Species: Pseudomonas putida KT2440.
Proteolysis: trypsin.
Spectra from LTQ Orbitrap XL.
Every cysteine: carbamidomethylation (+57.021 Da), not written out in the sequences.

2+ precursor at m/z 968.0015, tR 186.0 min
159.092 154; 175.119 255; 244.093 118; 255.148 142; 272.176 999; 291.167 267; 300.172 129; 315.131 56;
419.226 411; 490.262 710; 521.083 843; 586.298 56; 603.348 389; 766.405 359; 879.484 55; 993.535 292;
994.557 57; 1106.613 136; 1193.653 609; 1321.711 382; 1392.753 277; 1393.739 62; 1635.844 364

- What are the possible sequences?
  WIDQAQSLNLYIAGASGK
Assignment confidence: 0.99

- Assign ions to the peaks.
  immonium W 159.092 | internal DQ 244.093 | a2 272.176 | y3 291.167 | b2 300.172 | internal DQA 315.131 | y5 419.226 | y6 490.262 | y7 603.348 | y8 766.405 | y9 879.484 | y10 993.535 | y11 1106.613 | y12 1193.653 | y13 1321.711 | y14 1392.753 | y16 1635.844

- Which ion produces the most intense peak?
  m/z 272.176: a2, the first 2 residues (WI), charge 1+, minus CO.

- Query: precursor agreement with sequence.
  The calculated m/z equals 968.0022; accordingly, the error equals -0.7 ppm.